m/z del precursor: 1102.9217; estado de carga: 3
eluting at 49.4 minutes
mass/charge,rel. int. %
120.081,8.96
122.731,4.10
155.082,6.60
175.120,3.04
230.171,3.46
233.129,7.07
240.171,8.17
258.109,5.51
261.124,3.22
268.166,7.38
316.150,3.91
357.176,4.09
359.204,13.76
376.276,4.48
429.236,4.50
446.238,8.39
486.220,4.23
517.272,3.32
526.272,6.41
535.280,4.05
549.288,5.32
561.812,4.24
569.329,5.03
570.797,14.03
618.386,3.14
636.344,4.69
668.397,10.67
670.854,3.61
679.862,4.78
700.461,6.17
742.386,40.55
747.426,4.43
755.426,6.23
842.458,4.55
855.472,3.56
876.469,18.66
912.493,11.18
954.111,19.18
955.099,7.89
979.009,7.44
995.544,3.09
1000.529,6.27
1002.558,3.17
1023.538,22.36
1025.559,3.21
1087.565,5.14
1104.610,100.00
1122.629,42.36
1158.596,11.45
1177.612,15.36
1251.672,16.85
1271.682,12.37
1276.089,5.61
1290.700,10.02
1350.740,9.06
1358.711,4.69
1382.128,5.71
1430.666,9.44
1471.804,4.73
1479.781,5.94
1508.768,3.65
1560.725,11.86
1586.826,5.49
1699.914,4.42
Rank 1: [+229.1629]-GPGQVSSGTSALSLDLQEVEPLGLPQASPSR
Probability correct: 99%
Runners-up: n/a
Mods: a TMT 6/10/11-plex tag on the N-terminus
Calculated monoisotopic mass: 3305.7306 Da
Error: +3.8 ppm
Explained intensity: 62%
Backbone bonds with an ion: 23 of 30
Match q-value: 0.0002
Protein: Enhancer of mRNA-decapping protein 4 (Edc4, Q3ZAV8)
Location: 701-731
Observed mass: 3305.743 Da
Identified fragments: y11-H2O+ = 1104.610, y11+ = 1122.629, y7+ = 742.386, y12+ = 1251.672, y3+ = 359.204, b12+ = 1271.682, b11+ = 1158.596, y9+ = 912.493, b5+ = 668.397, y13+ = 1350.740, y4+ = 446.238, int(PLG) = 268.166, int(PG) = 155.082, b9+ = 1000.529, b6+ = 755.426, y14+ = 1479.781, int(QE) = 258.109, b15+ = 1586.826, b10+ = 1087.565, b4+ = 569.329, b14+ = 1471.804, b13+ = 1358.711, b7+ = 842.458, int(LSLD) = 429.236, b16+ = 1699.914, y11++ = 561.812, int(DLQE) = 486.220, int(DLQ) = 357.176, int(SLD) = 316.150, y8+ = 855.472, tag ion = 230.171, y5+ = 517.272, y1+ = 175.120

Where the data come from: The sample originates from Rattus norvegicus. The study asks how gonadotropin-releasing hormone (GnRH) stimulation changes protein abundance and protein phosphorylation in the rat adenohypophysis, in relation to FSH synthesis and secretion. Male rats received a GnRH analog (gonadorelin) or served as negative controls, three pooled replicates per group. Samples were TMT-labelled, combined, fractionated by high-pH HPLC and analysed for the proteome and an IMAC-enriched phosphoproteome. Sample conditions: material: adenohypophysis; multiplexed conditions: negative control and GnRH (gonadorelin) treated. The protease used was trypsin. Mass spectrometer: Q Exactive HF. Fragmentation method: HCD.